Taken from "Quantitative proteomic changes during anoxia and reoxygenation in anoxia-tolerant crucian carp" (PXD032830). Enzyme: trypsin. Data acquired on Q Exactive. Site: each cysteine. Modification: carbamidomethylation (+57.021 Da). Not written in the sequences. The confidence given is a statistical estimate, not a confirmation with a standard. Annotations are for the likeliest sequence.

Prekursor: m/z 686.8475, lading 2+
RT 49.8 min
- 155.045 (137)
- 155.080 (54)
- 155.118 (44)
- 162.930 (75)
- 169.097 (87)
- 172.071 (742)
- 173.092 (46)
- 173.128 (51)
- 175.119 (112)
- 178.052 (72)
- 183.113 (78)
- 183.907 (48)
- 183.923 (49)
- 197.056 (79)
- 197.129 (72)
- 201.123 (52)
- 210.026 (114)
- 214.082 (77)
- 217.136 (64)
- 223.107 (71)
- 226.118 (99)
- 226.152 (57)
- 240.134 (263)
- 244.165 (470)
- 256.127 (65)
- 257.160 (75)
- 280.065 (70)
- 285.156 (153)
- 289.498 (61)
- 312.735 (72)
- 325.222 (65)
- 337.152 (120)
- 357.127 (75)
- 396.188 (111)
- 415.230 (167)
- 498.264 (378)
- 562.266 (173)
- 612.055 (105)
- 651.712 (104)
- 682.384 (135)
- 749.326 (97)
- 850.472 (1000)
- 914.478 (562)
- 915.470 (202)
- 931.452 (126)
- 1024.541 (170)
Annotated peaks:
- 244.165: y2 +PK
- 415.230: y4 +GN
- 562.266: y5 +M[Oxidation]
- 914.478: y9
- 172.071: b2 +GN
- 285.156: b3 +L
- 498.264: y5-CH4SO
- 682.384: y7-CH4SO
- 1024.541: y11-CH4SO
- 155.045: b2-NH3
- 257.160: a3
- 240.134: internal PAA
- 256.127: internal SPA
Likeliest peptide: GNLSSPAAIM[Oxidation]GNPK
Confidence: 0.90
Modifications: oxidation on M10 | Error: -0.9 ppm | Bond coverage: 6 of 13 | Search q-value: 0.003 | Termini: one end was not made by the enzyme | Order taken from the database: G1-N2, P6-I9, G11-N12, P13-K14